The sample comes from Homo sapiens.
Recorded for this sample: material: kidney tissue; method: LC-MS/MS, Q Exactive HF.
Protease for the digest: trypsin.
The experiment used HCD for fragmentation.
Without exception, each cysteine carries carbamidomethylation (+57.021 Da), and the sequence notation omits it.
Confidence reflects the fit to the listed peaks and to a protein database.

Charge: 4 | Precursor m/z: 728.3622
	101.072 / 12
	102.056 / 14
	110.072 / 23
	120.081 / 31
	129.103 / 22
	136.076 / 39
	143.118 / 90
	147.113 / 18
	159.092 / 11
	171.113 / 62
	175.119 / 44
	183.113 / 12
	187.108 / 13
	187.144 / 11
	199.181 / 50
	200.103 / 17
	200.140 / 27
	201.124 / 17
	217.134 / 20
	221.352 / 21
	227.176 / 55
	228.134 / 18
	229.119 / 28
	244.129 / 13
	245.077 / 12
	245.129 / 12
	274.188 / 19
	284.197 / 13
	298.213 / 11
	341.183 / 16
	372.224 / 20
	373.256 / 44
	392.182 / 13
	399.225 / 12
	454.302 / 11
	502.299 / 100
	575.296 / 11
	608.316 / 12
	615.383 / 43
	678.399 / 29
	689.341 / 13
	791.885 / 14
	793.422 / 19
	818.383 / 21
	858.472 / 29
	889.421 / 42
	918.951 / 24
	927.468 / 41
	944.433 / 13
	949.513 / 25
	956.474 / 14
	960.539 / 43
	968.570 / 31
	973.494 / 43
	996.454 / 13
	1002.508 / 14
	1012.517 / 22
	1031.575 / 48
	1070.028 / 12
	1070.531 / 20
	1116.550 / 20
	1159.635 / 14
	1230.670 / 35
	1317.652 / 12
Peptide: AVLDSTNADGISALHQACIDENLEVVR
Confidence: 99%
Molecular formula: C121H200N36O45S
Error: +0.3 ppm
Protein's organism: Homo sapiens
Labelled peaks:
| m/z | ion |
|---|---|
| 175.119 | y1 |
| 274.188 | y2 |
| 373.256 | y3 |
| 502.299 | y4 |
| 615.383 | y5 |
| 858.472 | y7 |
| 973.494 | y8 |
| 1317.652 | y11 |
| 791.885 | y13^2 |
| 927.468 | y16^2 |
| 1012.517 | y18^2 |
| 1070.028 | y19^2 |
| 171.113 | b2 |
| 284.197 | b3 |
| 399.225 | b4 |
| 944.433 | b10 |
| 956.474 | y8-NH3 |
| 918.951 | y16-NH3^2 |
| 143.118 | a2 |
| 183.113 | int IS-H2O |
| 200.103 | int QA |
| 200.140 | int NL-CO |
| 201.124 | int IS |
| 228.134 | int NL |
| 229.119 | int LD |
| 245.077 | int DE |
| 101.072 | immonium Q |
| 102.056 | immonium E |
| 110.072 | immonium H |
| 1070.531 | y19^2 isotope |
Likely interfering peptide: ILAQATSDLVNAIK, charge 2, m/z 728.92; its peaks: y1 147.113, b2 227.176, b3 298.213, y9 960.539, y10 1031.575, y11 1159.635, y12 1230.670